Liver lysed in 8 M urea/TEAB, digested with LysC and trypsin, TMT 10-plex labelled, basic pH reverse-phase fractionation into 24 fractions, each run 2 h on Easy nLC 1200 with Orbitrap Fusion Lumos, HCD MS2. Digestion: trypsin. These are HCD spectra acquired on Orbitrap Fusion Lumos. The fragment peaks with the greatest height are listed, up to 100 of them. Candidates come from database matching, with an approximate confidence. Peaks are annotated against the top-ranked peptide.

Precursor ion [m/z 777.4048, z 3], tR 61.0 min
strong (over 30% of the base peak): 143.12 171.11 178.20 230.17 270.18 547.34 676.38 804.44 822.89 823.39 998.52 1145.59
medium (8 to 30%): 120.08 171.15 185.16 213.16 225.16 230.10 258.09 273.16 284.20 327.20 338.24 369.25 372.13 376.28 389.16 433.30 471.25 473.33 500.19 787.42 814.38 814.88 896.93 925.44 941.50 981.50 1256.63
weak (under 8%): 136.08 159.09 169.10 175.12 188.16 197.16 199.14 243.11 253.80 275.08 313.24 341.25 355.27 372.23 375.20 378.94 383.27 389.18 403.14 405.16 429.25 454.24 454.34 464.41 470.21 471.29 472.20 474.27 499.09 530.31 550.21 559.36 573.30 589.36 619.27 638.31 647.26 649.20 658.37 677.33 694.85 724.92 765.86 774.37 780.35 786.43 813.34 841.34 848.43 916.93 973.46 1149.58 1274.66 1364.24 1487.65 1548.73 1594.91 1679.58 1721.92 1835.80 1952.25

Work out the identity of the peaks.
120.08 (immonium F) | 143.12 (a2) | 171.11 (b2) | 171.15 (int(VV-CO)) | 185.16 (int(LV-CO)) | 199.14 (int(VV)) | 213.16 (int(LV)) | 230.10 (int(PC[Carbamidomethyl]-CO)) | 230.17 (tag ion) | 243.11 (int(NQ)) | 258.09 (int(PC[Carbamidomethyl])) | 270.18 (b3) | 275.08 (int(C[Carbamidomethyl]N)) | 341.25 (a4) | 369.25 (b4) | 372.13 (int(PC[Carbamidomethyl]N)) | 376.28 (y1) | 403.14 (int(C[Carbamidomethyl]NQ)) | 405.16 (int(FPC[Carbamidomethyl])) | 433.30 (y2) | 470.21 (int(QFGH)) | 471.25 (y6²⁺) | 500.19 (int(PC[Carbamidomethyl]NQ)) | 530.31 (y3-NH3) | 547.34 (y3) | 550.21 (int(C[Carbamidomethyl]NQF)) | 573.30 (y8²⁺) | 647.26 (int(PC[Carbamidomethyl]NQF)) | 658.37 (y4-H2O) | 676.38 (y4) | 765.86 (y11-NH3²⁺) | 774.37 (y11²⁺) | 786.43 (y5-H2O) | 787.42 (y5-NH3) | 804.44 (y5) | 814.38 (y12-NH3²⁺) | 814.88 (y12-NH3²⁺ iso1) | 822.89 (y12²⁺) | 823.39 (y12²⁺ iso1) | 941.50 (y6) | 998.52 (y7) | 1145.59 (y8) | 1256.63 (y9-NH3)

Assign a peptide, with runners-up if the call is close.
1) GLVVLGFPC[Carbamidomethyl]NQFGHQENGK[TMT6plex] [99%]

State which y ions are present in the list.
y1, y2, y3, y4, y5, y6, y7, y8, y11 and y12.

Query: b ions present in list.
b2, b3 and b4.

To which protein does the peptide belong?
Glutathione peroxidase 1 (Gpx1, P11352), residues 68 to 86.